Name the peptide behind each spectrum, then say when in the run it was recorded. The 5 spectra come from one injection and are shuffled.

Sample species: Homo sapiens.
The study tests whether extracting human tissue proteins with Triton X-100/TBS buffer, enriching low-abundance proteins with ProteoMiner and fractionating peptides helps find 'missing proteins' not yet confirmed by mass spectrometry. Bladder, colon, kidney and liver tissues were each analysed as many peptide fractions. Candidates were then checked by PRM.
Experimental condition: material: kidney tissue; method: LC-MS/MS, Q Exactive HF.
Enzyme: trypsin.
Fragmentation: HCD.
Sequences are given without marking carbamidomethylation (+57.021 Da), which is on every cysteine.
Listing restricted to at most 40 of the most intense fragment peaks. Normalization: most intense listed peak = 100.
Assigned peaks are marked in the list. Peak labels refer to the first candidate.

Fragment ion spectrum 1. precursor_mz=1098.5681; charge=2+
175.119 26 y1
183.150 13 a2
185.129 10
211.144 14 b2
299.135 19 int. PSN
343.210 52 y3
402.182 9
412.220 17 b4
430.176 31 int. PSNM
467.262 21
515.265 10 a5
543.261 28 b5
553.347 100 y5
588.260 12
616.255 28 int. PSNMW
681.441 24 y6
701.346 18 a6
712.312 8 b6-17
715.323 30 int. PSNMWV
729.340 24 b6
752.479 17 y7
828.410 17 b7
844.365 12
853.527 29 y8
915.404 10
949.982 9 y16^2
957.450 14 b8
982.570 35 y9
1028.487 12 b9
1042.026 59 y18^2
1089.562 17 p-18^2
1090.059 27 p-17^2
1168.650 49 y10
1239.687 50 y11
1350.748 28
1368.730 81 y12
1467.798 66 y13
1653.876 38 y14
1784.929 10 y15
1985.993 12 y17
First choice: IPSNMWVEAWETAKPIPAR
P(correct): 99%
Other candidates: none
Elution time: 84.4 minutes

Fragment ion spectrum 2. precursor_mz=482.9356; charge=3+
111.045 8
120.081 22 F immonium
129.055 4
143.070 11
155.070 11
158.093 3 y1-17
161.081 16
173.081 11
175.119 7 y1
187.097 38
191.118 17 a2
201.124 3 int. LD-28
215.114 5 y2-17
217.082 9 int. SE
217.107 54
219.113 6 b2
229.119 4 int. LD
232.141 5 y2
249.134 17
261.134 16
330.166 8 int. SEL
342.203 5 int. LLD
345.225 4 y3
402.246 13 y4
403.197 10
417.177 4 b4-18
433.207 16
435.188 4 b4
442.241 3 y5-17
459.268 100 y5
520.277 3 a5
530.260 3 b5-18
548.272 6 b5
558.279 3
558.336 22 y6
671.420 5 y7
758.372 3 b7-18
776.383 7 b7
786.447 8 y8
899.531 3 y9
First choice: AFSELLDLVGGLGR
P(correct): 99%
Other candidates: none
Elution time: 102.9 minutes

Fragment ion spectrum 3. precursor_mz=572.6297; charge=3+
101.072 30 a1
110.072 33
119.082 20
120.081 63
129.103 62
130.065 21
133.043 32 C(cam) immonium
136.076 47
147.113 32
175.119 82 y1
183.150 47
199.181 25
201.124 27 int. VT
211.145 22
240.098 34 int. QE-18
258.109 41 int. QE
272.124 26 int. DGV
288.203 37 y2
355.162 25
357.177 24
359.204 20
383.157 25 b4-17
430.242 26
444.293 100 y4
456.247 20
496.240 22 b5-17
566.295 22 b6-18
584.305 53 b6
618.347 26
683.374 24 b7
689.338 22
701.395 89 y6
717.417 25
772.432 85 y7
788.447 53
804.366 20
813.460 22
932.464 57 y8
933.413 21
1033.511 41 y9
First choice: QDGVLAVTCAQEGVIR
P(correct): 99%
Other candidates: none
Elution time: 56.8 minutes

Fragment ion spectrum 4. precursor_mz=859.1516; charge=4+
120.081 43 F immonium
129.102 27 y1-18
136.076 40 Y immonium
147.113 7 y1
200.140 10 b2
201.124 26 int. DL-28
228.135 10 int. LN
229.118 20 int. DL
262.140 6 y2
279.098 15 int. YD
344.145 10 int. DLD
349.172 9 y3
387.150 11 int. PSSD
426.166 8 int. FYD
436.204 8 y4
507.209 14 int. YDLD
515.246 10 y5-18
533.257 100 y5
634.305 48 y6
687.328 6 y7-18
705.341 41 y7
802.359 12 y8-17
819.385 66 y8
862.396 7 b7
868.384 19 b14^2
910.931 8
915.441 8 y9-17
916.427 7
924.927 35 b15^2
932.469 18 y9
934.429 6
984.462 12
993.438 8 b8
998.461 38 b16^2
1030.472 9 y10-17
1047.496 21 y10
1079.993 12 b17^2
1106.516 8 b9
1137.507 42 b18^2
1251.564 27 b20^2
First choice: AKEEFQEMLFEHSELFYDLDLNATPSSDK
P(correct): 99%
Other candidates: none
Elution time: 98.0 minutes

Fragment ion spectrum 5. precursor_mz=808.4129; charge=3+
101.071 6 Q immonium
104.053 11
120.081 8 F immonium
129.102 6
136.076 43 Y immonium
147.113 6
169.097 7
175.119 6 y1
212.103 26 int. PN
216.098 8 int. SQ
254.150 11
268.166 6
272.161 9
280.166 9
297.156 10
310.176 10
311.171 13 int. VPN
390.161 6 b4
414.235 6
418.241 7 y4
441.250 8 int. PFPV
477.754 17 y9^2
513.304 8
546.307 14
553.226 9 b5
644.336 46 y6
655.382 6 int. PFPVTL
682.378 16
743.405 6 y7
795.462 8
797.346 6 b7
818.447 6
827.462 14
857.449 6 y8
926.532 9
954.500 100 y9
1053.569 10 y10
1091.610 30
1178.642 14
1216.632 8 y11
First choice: SSSQYPFPVTLYVPNVPEGSVR
P(correct): 99%
Other candidates: none
Likely also present: ISALQSAGVVVSMSPAQLGTTIYK, 3+, precursor 807.77. Ions: 147.113 = y1; 272.161 = b3; 310.176 = y2; 513.304 = b5; 682.378 = y6; 795.462 = y7; 827.462 = b9; 926.532 = b10; 1091.610 = y10; 1178.642 = y11
Elution time: 88.4 minutes